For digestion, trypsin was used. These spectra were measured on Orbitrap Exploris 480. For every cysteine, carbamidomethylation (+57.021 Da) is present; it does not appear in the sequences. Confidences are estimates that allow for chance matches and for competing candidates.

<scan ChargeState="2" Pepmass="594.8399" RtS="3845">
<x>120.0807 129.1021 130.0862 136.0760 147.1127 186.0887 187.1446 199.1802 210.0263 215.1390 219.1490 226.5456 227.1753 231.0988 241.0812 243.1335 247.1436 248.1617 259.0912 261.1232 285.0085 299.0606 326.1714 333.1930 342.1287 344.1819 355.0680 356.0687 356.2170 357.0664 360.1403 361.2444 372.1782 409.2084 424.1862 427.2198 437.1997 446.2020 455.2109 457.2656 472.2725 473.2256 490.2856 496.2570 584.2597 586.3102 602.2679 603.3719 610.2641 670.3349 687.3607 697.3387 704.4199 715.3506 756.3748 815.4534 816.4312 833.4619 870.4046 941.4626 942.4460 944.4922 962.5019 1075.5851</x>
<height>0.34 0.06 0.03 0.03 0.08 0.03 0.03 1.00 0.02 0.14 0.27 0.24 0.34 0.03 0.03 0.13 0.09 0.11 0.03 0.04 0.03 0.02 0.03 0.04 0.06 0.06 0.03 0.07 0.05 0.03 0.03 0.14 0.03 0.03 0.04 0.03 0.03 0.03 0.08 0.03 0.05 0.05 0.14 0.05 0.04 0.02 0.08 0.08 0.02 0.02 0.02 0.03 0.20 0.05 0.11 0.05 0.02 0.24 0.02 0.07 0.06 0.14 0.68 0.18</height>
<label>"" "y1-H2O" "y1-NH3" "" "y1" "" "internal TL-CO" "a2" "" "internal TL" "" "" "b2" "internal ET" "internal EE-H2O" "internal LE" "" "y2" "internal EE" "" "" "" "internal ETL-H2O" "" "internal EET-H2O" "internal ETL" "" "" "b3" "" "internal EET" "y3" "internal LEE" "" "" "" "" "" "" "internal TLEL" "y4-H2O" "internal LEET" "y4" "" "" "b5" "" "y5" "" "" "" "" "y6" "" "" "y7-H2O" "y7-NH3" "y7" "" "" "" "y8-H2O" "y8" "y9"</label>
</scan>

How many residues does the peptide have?
Length: 10 residues.

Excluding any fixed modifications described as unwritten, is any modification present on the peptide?
Negative.

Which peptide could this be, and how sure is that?
LLEETLELTK
Certainty: confident, 99%
Alternatives: none close

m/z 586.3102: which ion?
What appears at m/z 586.3102 is b5, namely the first 5 residues (LLEET), charge 1+.

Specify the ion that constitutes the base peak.
The m/z 199.1802 peak is a2, meaning the first 2 residues (LL), charge 1+, minus CO.

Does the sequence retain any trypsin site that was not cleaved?
No.